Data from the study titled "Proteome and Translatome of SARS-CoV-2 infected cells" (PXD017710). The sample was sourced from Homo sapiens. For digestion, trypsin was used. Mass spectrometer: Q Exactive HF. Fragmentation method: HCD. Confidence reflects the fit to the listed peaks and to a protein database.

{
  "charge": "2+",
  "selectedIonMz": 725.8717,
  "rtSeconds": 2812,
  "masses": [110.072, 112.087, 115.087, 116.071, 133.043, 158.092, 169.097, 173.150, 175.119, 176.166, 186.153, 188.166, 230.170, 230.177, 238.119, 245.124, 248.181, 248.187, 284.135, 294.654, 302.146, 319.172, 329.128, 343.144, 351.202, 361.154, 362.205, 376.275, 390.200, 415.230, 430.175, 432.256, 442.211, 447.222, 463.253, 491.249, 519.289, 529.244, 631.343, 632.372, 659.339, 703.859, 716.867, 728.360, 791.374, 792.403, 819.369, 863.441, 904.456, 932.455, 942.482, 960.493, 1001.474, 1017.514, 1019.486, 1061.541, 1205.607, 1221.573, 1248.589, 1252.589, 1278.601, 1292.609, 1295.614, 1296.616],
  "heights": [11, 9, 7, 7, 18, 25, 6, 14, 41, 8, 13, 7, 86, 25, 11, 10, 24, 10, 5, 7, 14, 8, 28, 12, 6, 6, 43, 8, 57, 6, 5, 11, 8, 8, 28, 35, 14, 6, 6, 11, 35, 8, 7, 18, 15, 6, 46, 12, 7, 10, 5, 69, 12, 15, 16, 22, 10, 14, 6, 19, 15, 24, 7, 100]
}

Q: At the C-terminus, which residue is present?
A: R = arginine.

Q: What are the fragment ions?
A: 175.12 = y1 | 319.17 = y3 | 432.26 = y4 | 519.29 = y5 | 632.37 = y6 | 792.40 = y7 | 863.44 = y8 | 960.49 = y9 | 1061.54 = y10 | 390.20 = b1 | 491.25 = b2 | 659.34 = b4 | 819.37 = b5 | 932.46 = b6 | 1019.49 = b7 | 158.09 = y1-NH3 | 245.12 = y2-NH3 | 302.15 = y3-NH3 | 415.23 = y4-NH3 | 942.48 = y9-H2O | 1001.47 = b7-H2O | 362.21 = a1 | 463.25 = a2 | 631.34 = a4 | 791.37 = a5 | 904.46 = a6 | 716.87 = parent-H2O++ | 169.10 = internal PA | 329.13 = internal PAC[Carbamidomethyl] | 343.14 = internal C[Carbamidomethyl]IS-H2O | 361.15 = internal C[Carbamidomethyl]IS | 430.18 = internal TPAC[Carbamidomethyl] | 442.21 = internal PAC[Carbamidomethyl]I | 529.24 = internal PAC[Carbamidomethyl]IS | 112.09 = immonium R-NH3 | 133.04 = immonium C(cam) | 230.17 = cleaved tag

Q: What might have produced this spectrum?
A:
#1 [TMT6plex]-C[Carbamidomethyl]TPAC[Carbamidomethyl]ISLGSR (confident, 99%)

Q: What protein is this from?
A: Heat shock 70 kDa protein 4L (HSPA4L, O95757), residues 34 to 44.

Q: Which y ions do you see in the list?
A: y1, y3, y4, y5, y6, y7, y8, y9 and y10.

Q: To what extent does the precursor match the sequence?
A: With a calculated m/z of 725.8708, the error comes to +1.2 ppm.